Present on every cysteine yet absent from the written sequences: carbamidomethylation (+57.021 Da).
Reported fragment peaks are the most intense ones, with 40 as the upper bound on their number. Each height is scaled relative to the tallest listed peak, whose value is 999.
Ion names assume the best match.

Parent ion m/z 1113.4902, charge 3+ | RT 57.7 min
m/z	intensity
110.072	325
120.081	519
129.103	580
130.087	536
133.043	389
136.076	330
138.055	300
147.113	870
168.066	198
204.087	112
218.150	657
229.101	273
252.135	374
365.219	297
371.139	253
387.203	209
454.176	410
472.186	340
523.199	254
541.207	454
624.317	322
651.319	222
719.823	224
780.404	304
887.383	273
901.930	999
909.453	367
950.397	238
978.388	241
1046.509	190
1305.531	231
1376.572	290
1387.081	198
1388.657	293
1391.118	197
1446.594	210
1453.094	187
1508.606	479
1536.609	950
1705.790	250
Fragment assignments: 147.113 y1; 218.150 y2; 365.219 y3; 624.317 y6; 780.404 y8; 909.453 y9; 1046.509 y10; 651.319 y13^2+; 1388.657 y14; 1705.790 y17; 901.930 y18^2+; 371.139 b3; 472.186 b4; 1305.531 b11; 1376.572 b12; 1536.609 b13; 129.103 y1-H2O; 130.087 y1-NH3; 454.176 b4-H2O; 541.207 b5-H2O; 133.043 a1; 1508.606 a13; 252.135 int PPG; 110.072 imm(H); 120.081 imm(F); 136.076 imm(Y)
Sequence: CIN[Ammonia-loss]TSPGFRCEACPPGYSGPTHEGVGMAFAK
Estimated confidence: likely

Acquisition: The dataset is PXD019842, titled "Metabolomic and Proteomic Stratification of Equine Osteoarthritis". This one is from Equus caballus. Sample conditions: material: synovial fluid; extract: ProteoMiner depleted. Proteolytic enzyme: trypsin. The measurements were made on Q Exactive.